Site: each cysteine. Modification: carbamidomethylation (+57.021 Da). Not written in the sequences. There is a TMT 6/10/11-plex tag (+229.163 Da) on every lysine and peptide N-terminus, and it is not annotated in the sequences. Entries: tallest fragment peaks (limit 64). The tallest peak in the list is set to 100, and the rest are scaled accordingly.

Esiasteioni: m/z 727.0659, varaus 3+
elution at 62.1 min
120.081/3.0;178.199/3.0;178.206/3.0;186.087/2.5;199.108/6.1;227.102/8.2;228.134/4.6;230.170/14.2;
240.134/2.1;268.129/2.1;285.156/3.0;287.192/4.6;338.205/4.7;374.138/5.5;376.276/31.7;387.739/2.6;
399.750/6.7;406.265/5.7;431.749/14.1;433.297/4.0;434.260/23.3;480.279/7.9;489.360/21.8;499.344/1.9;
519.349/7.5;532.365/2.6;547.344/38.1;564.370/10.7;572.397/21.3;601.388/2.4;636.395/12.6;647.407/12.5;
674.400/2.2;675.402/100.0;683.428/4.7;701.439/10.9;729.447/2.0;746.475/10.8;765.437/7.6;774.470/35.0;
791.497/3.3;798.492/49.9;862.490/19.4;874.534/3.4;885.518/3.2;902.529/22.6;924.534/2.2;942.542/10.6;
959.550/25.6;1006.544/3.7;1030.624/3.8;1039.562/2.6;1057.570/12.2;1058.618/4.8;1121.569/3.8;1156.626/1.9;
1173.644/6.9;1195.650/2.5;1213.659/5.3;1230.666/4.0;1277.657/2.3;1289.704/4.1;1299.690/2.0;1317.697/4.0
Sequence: GFLQVQGVDGSPEM(ox)LK
Estimated probability: 99%
Modifications: oxidation on M14
Formula: C91[13C]8H161N21[15N]2O29S
Calculated mass: 2178.1760 Da
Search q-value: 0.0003
Observed mass: 2178.176 Da
Fragment annotation: b4 at 675.402; y5-CH4SO at 798.492; b3 at 547.344; b5 at 774.470; y1 at 376.276; b7 at 959.550; b2 at 434.260; b6 at 902.529; y2 at 489.360; y3-CH4SO at 572.397; y5 at 862.490; intact tag at 230.170; y5++ at 431.749; y3 at 636.395; a4 at 647.407; y8-CH4SO at 1057.570; y4-CH4SO at 701.439; a5 at 746.475; y7-CH4SO at 942.542; int. PE at 227.102; y4 at 765.437; a3 at 519.349; b9 at 1173.644; y5-CH4SO++ at 399.750; int. PE-CO at 199.108; a2 at 406.265; int. PEM(ox) at 374.138; y10-CH4SO at 1213.659; b8 at 1058.618; int. QV at 228.134; b1 at 287.192; a11 at 1289.704; b11 at 1317.697; b10 at 1230.666; a8 at 1030.624; y8 at 1121.569; y7 at 1006.544; a6 at 874.534; y6-CH4SO at 885.518; Imm-F at 120.081; int. VQG at 285.156; int. QG at 186.087; y10 at 1277.657; b11-H2O at 1299.690; b9-NH3 at 1156.626

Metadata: Organism of origin: Mus musculus. Sample details: run type: fraction series; material: liver; genotype: Hlcs floxed; time: 24 h fasted; tmt mix: eGFP-injected control and iCre-injected Hlcs liver knockout; fraction: 8. Proteolysis was carried out with trypsin. Run on Orbitrap Fusion Lumos, fragmented with HCD.